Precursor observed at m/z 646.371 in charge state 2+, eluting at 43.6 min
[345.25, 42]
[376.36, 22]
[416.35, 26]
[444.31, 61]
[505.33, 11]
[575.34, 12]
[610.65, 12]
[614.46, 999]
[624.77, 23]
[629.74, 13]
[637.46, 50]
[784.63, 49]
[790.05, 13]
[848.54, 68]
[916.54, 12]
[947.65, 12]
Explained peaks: {"y(1)": 376.36, "y(2)": 505.33, "y(5)": 848.54, "b(1)": 345.25, "b(2)": 444.31, "b(6)": 916.54, "a(2)": 416.35, "precursor-H2O 2+": 637.46}
What it could be:
1) (+229.16)-DVPM(+15.99)VEK(+229.16), secure, 99%
Molecular formula: C51[13C]8H100N10[15N]2O17S
Matched intensity: 21%
Bond coverage: 4 of 6
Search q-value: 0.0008
Protein: AP-3 complex subunit delta-1 (AP3D1, O14617)
Taxon: Homo sapiens
Measured neutral mass: 1290.727 Da
Order not fixed by the main ion series: P3-V5

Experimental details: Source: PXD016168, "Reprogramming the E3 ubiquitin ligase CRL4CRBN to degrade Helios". The sample under study is from Homo sapiens. Recorded for this sample: run type: fraction series; strain: Jurkat; material: cells; health: T-cell acute lymphoblastic leukemia cell line; time: 4 hours; tmt channels: vehicle (DMSO) x3, ALV1 1 µM, ALV2 1 µM; fraction: 11. Proteins were digested with trypsin. Recorded with CID fragmentation (instrument: Orbitrap Fusion Lumos). Fragments were measured at unit resolution, so match them within 0.5 m/z.